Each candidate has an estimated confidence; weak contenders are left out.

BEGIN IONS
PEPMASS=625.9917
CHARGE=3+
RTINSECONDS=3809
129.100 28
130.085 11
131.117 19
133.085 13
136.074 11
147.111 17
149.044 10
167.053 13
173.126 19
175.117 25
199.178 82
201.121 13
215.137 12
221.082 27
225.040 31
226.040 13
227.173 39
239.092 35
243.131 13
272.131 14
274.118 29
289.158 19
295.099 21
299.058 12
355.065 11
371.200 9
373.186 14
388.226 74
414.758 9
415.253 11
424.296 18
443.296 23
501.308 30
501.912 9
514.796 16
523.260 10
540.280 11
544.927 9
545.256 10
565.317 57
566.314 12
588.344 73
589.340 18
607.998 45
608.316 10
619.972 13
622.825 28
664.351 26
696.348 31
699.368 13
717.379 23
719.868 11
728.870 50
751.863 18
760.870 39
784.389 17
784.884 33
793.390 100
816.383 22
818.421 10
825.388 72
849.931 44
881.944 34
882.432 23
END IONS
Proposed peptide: ILEEM(ox)DTAEKALQRGR 0.99
Modified residues: oxidation on M5 | Theoretical neutral mass: 1874.9520 Da | Share of listed intensity explained: 38% | Cleavages seen: 8 of 15 | Measured neutral mass: 1874.953 Da | Order taken from the database: A8-E9, K10-G15
Explained peaks:
y1 175.117
a2 199.178
b2 227.173
y7²⁺ 414.758
y9²⁺ 514.796
y10²⁺ 565.317
y11²⁺ 622.825
y12-CH4SO²⁺ 664.351
y12²⁺ 696.348
y13-CH4SO²⁺ 728.870
y13-H2O²⁺ 751.863
y13²⁺ 760.870
y14-CH4SO²⁺ 793.390
y14-H2O²⁺ 816.383
y14²⁺ 825.388

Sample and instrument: Experimental condition: organism: Nicotiana benthamiana. The proteins had been digested by trypsin. The spectra come from Orbitrap Exploris 480, and fragmentation was by HCD.